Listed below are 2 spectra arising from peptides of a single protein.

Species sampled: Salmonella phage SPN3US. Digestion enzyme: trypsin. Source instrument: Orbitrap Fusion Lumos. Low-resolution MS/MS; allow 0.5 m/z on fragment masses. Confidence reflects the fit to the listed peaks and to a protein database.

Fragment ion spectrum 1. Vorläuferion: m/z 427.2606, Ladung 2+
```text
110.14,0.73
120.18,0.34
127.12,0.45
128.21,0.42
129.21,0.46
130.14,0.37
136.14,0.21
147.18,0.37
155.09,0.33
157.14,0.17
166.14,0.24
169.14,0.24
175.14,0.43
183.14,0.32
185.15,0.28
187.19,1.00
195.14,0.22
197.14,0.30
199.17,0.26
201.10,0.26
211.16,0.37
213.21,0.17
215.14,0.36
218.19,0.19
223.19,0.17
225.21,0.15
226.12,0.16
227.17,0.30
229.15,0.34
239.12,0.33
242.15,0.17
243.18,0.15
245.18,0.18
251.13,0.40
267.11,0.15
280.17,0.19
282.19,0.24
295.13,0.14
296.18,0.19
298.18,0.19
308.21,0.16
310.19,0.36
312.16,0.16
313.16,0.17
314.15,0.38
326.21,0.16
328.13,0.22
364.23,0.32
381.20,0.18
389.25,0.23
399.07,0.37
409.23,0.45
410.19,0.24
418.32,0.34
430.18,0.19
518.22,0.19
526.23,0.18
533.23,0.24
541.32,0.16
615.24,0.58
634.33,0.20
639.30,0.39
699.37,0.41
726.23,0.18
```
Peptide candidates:
- TILHIEK, probable, 90%
Identified fragments: 110.14 is imm. H, 147.18 is y1+, 187.19 is a2+, 197.14 is b2-H2O+, 215.14 is b2+, 310.19 is b3-H2O+, 328.13 is b3+, 389.25 is y3+, 418.32 is precursor-H2O++, 526.23 is y4+, 639.30 is y5+

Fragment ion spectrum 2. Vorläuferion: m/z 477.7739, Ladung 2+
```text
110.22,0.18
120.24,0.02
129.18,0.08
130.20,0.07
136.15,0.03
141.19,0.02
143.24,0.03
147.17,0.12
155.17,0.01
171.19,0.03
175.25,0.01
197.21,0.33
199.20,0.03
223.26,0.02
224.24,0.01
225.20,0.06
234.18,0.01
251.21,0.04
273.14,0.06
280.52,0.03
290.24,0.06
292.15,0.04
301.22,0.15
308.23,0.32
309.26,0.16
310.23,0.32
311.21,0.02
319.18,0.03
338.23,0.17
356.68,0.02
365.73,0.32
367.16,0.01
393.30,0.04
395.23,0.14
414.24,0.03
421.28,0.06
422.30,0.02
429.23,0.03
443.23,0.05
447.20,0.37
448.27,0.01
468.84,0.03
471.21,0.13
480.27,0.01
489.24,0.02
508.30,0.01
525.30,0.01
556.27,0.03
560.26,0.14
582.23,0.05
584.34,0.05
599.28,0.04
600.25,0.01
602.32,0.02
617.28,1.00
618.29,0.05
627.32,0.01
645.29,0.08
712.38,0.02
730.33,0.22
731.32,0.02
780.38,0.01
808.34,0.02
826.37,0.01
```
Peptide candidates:
- (-17.03)-QLLGLHYK, confident, 99%
Identified fragments: 110.22 is imm. H, 129.18 is y1-H2O+, 136.15 is imm. Y, 147.17 is y1+, 197.21 is a2+, 225.20 is b2+, 292.15 is y2-H2O+, 310.23 is y2+ or a3+, 338.23 is b3+, 365.73 is y6++, 395.23 is b4+, 429.23 is y3-H2O+, 447.20 is y3+, 448.27 is y3+ 13C, 468.84 is precursor-H2O++, 560.26 is y4+, 599.28 is y5-H2O+, 617.28 is y5+, 618.29 is y5+ 13C, 645.29 is b6+, 730.33 is y6+, 731.32 is y6+ 13C, 808.34 is b7+

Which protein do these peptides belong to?
N-acetyltransferase domain-containing protein (SPN3US_0191, G5DET4).

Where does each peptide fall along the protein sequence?
QLLGLHYK (20-27), TILHIEK (34-40).

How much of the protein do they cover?
The peptides include 15 of the 162 residues of the protein (9%).